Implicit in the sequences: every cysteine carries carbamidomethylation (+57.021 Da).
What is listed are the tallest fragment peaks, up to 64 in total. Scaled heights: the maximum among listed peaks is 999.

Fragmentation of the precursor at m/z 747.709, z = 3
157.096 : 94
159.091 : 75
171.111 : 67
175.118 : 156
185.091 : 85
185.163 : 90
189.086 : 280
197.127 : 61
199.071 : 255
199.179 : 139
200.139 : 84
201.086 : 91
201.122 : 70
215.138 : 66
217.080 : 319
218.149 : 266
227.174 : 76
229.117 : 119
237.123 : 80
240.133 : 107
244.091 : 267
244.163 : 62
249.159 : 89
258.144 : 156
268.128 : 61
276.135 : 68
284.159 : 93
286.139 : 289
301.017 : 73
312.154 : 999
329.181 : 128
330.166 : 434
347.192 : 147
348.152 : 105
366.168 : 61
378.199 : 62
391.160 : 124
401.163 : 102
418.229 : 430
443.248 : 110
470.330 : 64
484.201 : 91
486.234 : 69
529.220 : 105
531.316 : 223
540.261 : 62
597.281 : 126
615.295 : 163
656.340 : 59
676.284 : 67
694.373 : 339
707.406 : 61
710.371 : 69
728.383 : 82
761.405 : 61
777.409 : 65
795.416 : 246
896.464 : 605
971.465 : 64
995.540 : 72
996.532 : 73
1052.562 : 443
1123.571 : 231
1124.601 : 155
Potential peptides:
* DTLIDGIDQFAGVTTYLAEAK (0.99)
Chemical formula: C100H157N23O35
Monoisotopic mass: 2240.1212 Da
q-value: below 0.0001
Source protein: Peroxiredoxin family protein (NITMOv2_4518, A0A0K2GJU5)
Residues: 148-168
Measured neutral mass: 2240.105 Da
Stretches of unproven order: D1-T2, D5-G6, D8-Q9, F10-A11, A20-K21
Matched peaks:
GV internal 157.096
GI internal 171.111
a2 189.086
TL-H2O internal 197.127
b2-H2O 199.071
LI-CO internal 199.179
y2-H2O 200.139
AE internal 201.086
y2-NH3 201.122
TL internal 215.138
b2 217.080
y2 218.149
LI internal 227.174
ID internal 229.117
GVT-H2O internal 240.133
DQ internal 244.091
GVT internal 258.144
QF internal 276.135
IDG internal 286.139
b3-H2O 312.154
y3-H2O 329.181
b3 330.166
y3 347.192
TTY-H2O internal 348.152
TTY internal 366.168
TYL internal 378.199
DQF internal 391.160
DGID internal 401.163
y4 418.229
b4 443.248
y5 531.316
b5-H2O 540.261
b6-H2O 597.281
b6 615.295
y6 694.373
b7-H2O 710.371
b7 728.383
y7-H2O 777.409
y7 795.416
y8 896.464
b9 971.465
y9 995.540
y10 1052.562

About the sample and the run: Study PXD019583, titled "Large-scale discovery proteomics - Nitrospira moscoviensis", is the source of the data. Species: Nitrospira moscoviensis. Experimental condition: run type: fraction series; strain: M-1; genome: NZ_CP011801.1; material: cells; medium: NOB mineral salts medium with nitrite; setting: membrane bioreactor, steady state; extract: soluble protein fraction, high pH reversed-phase fractionated; fraction: high pH fraction 6. For digestion, trypsin was used. The mass spectrometer used for acquisition was Q Exactive.